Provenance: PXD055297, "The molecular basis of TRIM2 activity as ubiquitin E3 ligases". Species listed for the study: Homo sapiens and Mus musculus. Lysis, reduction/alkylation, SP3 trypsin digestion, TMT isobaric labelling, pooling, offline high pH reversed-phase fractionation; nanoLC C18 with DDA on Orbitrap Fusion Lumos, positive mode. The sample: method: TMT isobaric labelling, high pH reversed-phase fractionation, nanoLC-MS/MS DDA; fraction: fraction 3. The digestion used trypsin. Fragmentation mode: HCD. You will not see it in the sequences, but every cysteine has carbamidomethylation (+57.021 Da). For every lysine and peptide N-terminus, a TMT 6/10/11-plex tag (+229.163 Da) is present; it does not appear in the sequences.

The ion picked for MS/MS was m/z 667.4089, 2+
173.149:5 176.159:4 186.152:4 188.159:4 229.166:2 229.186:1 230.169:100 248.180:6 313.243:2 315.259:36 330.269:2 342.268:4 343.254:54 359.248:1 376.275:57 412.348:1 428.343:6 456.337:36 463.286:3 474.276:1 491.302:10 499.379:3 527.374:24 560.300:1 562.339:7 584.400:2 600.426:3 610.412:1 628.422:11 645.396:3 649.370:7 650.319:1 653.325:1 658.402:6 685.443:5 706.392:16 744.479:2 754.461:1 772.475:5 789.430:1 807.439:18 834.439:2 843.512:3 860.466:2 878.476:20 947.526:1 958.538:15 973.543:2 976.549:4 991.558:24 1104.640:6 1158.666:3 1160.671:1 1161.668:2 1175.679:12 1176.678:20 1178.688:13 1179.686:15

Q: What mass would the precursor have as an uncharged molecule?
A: Using (m/z − 1.00728) × 2, the mass is 1332.803 Da.

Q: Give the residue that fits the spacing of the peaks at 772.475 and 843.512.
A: That is a gap of 71.037, so it matches alanine (A) (residue mass 71.037).

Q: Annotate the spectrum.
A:
376.275 → y1
491.302 → y2
562.339 → y3
649.370 → y4
706.392 → y5
807.439 → y6
878.476 → y7
991.558 → y8
343.254 → b1
456.337 → b2
527.374 → b3
628.422 → b4
685.443 → b5
772.475 → b6
843.512 → b7
958.538 → b8
359.248 → y1-NH3
474.276 → y2-NH3
789.430 → y6-H2O
860.466 → y7-H2O
973.543 → y8-H2O
610.412 → b4-H2O
754.461 → b6-H2O
315.259 → a1
428.343 → a2
499.379 → a3
600.426 → a4
744.479 → a6
658.402 → p-H2O²⁺
230.169 → tag ion

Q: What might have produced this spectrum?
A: ILATGSADK
P(correct): 99%
Could also be: none